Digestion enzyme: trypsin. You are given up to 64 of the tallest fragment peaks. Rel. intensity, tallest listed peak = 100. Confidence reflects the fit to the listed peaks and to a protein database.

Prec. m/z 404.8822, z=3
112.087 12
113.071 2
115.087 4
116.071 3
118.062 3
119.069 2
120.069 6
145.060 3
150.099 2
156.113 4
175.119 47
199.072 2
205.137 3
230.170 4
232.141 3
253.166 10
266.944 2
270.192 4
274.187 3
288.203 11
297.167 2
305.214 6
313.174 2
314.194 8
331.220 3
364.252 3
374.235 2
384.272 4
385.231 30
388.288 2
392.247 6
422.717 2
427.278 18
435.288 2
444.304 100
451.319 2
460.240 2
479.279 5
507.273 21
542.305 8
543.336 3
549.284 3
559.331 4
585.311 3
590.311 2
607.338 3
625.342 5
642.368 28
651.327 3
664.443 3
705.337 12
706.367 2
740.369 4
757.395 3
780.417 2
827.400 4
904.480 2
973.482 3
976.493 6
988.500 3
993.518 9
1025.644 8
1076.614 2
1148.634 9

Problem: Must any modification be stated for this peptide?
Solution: Modified: yes (a TMTpro tag on the N-terminus and oxidation on M3).

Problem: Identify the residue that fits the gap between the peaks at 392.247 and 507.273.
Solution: Peak-to-peak difference 115.026; matches aspartate (D), residue mass 115.027.

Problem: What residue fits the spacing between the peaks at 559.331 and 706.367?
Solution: Delta = 147.036; match: methionine (M) with oxidation (residue mass 147.035).

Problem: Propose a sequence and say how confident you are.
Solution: [TMTpro]-SDM[Oxidation]DLRR, probability 0.99

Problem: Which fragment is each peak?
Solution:
  444.30 y(3)
  175.12 y(1)
  642.37 y(5)-CH4SO
  507.27 b(2)
  427.28 y(3)-NH3
  112.09 imm(R-NH3)
  705.34 b(4)-CH4SO
  314.19 y(2)-NH3
  542.31 y(4)-NH3
  392.25 b(1)
  305.21 tag ion
  479.28 a(2)
  559.33 y(4)
  270.19 int LR
  331.22 y(2)
  757.40 y(6)-CH4SO
  364.25 a(1)
  706.37 y(5)
  590.31 b(3)-CH4SO

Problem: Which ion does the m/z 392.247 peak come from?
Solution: m/z 392.247 is assigned as b(1), that is, the first residue (S), charge 1+.

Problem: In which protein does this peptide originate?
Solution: Beta-centractin (ACTR1B, P42025), residues 286 to 292; the same sequence is also encoded elsewhere (other genes: 1).

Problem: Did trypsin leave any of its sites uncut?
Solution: n = 1; after R6.